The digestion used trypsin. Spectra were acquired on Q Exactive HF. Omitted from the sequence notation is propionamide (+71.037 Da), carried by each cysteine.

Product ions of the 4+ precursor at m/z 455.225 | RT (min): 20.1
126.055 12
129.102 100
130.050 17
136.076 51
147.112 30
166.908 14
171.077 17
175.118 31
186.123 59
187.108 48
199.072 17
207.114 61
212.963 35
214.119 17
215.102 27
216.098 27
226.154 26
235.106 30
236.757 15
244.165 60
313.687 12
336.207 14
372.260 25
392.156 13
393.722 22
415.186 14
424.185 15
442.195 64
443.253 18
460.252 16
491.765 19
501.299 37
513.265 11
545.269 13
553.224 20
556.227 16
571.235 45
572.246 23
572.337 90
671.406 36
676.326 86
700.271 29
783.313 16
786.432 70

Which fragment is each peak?
129.102 y1-H2O
147.112 y1
186.123 internal NV-CO
187.108 internal VD-CO
199.072 b2-H2O
214.119 internal NV
215.102 internal VD
216.098 internal TN
226.154 y2-H2O
244.165 y2
336.207 y6++
372.260 y3
393.722 y7++
442.195 b4-H2O
443.253 y8++
491.765 y9-NH3++
501.299 y4
571.235 b5-H2O
572.337 y5
671.406 y6
700.271 b6-H2O
786.432 y7

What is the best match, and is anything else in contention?
ESKDEETNVDVAEKPK
Estimated confidence: secure
Could also be: none close

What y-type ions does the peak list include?
y1, y2, y3, y4, y5, y6, y7 and y8.

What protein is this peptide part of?
Monocarboxylate transporter 1 (SLC16A1, Q3MHW6), residues 461 to 476.